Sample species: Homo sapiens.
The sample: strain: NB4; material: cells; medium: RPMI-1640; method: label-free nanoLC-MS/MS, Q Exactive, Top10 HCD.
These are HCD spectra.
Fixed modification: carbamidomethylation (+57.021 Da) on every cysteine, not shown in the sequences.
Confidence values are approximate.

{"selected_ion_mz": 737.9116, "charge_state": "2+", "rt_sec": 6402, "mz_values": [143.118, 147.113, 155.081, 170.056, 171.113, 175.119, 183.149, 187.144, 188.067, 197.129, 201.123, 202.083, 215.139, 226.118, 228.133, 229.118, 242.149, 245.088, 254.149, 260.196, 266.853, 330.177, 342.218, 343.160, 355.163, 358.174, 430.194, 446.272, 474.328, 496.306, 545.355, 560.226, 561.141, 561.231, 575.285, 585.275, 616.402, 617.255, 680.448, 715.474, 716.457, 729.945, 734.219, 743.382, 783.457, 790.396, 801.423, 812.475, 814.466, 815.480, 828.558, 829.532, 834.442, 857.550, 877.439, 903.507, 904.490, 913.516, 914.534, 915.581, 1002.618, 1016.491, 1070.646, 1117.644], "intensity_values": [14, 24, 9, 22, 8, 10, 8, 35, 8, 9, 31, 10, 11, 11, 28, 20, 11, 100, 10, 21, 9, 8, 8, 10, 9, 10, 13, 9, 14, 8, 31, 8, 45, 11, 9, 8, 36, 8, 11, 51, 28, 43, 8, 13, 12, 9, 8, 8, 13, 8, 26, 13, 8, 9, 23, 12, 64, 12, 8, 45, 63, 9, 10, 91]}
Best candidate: [Carbamyl]-SGGLDSSLVAATLLK
Confidence: firm, 99%
Mods: carbamylation on the N-terminus
Monoisotopic mass: 1473.8039 Da
Intensity explained: 56%
Protein: Asparagine synthetase [glutamine-hydrolyzing] (ASNS, P08243)
Observed mass: 1473.809 Da
Order taken from the database: S1-G2, T12-L13
Marked peaks: 143.118 -> internal GL-28, 147.113 -> y1, 170.056 -> b2-18, 171.113 -> internal GL, 187.144 -> internal TL-28, 188.067 -> b2, 197.129 -> internal TL-18, 201.123 -> internal SL, 215.139 -> internal TL, 228.133 -> internal GGL, 229.118 -> internal LD, 242.149 -> internal VAA, 245.088 -> b3, 260.196 -> y2, 330.177 -> a4, 343.160 -> internal GGLD, 358.174 -> b4, 474.328 -> y4, 560.226 -> b6, 616.402 -> y6, 715.474 -> y7, 828.558 -> y8, 915.581 -> y9, 1002.618 -> y10, 1117.644 -> y11